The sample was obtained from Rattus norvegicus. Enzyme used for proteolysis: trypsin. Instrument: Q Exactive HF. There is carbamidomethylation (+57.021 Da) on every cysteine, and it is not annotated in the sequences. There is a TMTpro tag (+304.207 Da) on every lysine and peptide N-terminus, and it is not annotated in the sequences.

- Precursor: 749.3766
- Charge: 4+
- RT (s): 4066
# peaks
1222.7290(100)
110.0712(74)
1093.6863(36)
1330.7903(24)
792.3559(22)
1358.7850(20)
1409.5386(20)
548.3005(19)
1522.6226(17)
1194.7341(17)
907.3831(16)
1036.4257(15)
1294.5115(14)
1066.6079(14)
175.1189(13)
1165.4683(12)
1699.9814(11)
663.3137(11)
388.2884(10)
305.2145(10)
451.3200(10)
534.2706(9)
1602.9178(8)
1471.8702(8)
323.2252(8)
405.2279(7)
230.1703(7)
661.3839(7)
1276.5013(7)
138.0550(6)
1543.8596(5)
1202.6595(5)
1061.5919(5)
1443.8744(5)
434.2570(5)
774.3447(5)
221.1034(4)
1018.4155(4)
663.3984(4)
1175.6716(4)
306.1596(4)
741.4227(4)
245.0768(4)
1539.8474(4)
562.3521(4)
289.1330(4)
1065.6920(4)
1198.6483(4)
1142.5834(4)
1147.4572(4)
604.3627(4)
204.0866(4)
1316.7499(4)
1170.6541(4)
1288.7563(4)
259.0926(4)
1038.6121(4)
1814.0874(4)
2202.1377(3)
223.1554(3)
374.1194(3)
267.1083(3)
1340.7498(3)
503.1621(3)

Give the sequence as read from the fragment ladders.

Since the precursor at m/z 749.3766 has charge 4+, its neutral mass is 2993.477 Da.

Starting from water plus a proton (19.018), the y series reads from the C-terminus:
y1 175.1189: +156.1011 = R
y2 306.1596: +131.0407 = M
y3 405.2279: +99.0683 = V
y4 534.2706: +129.0427 = E
y5 663.3137: +129.0431 = E
y6 792.3559: +129.0422 = E
y7 907.3831: +115.0272 = D
y8 1036.4257: +129.0426 = E
y9 1165.4683: +129.0426 = E
y10 1294.5115: +129.0432 = E
y11 1409.5386: +115.0271 = D
y12 1522.6226: +113.0840 = L/I
Step from the last y ion to MH+: 1471.86 = an open gap

For the b series, read from the N-terminus and start from a proton (1.007):
b1 434.2570: +433.2497 = E with the terminal +304.21
b2 548.3005: +114.0435 = N
b3 661.3839: +113.0834 = L/I
b4 1093.6863: +432.3024 = K(+304.21)
b5 1222.7290: +129.0427 = E

b 1222.7290 plus y 1522.6226 differs from the neutral mass plus two protons by 250.14 = a gap that may be H + L/I (this step gives no order)

Together the steps give ENLKE[250.14]LDEEEDEEEVMR, with each open stretch written as its mass. Any L could be I.

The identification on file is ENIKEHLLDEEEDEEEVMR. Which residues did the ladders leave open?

250.14: HL, 250.143 by calculation
Calculated mass 2993.478 Da; observed 2993.477 Da.

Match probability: 99%
Labelled peaks: 110.0712 -> imm(H) | 175.1189 -> y1 | 245.0768 -> internal DE | 259.0926 -> internal EE | 267.1083 -> internal EH | 289.1330 -> y2-17 | 305.2145 -> whole tag | 306.1596 -> y2 | 374.1194 -> internal DEE | 405.2279 -> y3 | 434.2570 -> b1 | 503.1621 -> internal DEEE | 534.2706 -> y4 | 548.3005 -> b2 | 562.3521 -> internal KE | 661.3839 -> b3 | 663.3137 -> y5 | 774.3447 -> y6-18 | 792.3559 -> y6 | 907.3831 -> y7 | 1018.4155 -> y8-18 | 1036.4257 -> y8 | 1065.6920 -> a4 | 1093.6863 -> b4 | 1147.4572 -> y9-18 | 1165.4683 -> y9 | 1194.7341 -> a5 | 1222.7290 -> b5 | 1276.5013 -> y10-18 | 1294.5115 -> y10 | 1409.5386 -> y11 | 1522.6226 -> y12